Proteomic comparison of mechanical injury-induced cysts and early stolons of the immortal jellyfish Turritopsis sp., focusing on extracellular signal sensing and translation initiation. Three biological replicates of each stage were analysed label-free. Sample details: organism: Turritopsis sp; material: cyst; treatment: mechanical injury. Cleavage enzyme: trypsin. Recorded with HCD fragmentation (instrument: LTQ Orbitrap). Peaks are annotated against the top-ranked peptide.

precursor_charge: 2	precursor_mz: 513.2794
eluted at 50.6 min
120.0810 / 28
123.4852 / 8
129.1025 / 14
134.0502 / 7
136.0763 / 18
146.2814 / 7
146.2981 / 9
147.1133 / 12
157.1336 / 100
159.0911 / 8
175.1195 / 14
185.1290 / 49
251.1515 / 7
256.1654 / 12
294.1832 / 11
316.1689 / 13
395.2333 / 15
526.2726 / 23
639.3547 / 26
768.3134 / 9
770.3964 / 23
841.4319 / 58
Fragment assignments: 120.0810 is imm(F) | 129.1025 is y1-H2O | 147.1133 is y1 | 157.1336 is a2 | 185.1290 is b2 | 256.1654 is b3 | 294.1832 is y2 | 316.1689 is LAM internal | 395.2333 is y3 | 526.2726 is y4 | 639.3547 is y5 | 770.3964 is y6 | 841.4319 is y7
Proposed peptide: ALAMLMTFK, probability 99%
Molecular formula: C47H80N10O11S2
Monoisotopic mass: 1024.5449 Da
Bonds covered: 7 of 8
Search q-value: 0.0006
Measured neutral mass: 1024.544 Da
Residues the ladder does not order: A1-L2